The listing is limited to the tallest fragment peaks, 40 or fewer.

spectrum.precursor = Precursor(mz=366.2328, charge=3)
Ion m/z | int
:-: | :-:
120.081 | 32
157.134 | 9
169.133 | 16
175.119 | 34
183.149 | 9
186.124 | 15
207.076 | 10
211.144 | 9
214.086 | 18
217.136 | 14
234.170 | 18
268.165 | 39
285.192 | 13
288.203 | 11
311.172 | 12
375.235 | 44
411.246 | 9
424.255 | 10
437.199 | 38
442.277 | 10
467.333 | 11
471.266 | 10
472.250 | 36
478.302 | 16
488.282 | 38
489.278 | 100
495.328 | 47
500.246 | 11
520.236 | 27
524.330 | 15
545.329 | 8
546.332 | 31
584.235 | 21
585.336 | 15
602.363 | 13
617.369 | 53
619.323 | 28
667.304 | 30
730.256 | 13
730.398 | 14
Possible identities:
  [Carbamidomethyl]-VKPLLNSIR 50%
  VK[Carbamidomethyl]PLLNSIR 25%
Too few site-determining ions to place the modification firmly.
Ions assigned under the best match: 175.119: y1+ | 288.203: y2+ | 375.235: y3+ | 489.278: y4+ | 602.363: y5+ | 285.192: b2+ | 495.328: b4+ | 471.266: y4-H2O+ | 472.250: y4-NH3+ | 585.336: y5-NH3+ | 268.165: b2-NH3+ | 478.302: b4-NH3+ | 467.333: a4+ | 183.149: int(PL-CO) | 211.144: int(PL)

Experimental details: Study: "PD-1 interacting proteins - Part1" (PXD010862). The analysed material came from Mus musculus. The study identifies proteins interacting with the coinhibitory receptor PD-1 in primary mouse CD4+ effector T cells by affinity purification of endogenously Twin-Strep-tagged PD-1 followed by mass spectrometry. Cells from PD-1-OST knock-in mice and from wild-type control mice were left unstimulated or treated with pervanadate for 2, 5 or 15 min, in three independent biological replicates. Experimental condition: material: CD4+ effector T cells; extract: Strep-Tactin affinity purification of PD-1 complexes. The protease used was trypsin. Spectra from Orbitrap Fusion Lumos. The peak lists were processed by MaxQuant, which moves fragments of known charge to their 1+ m/z.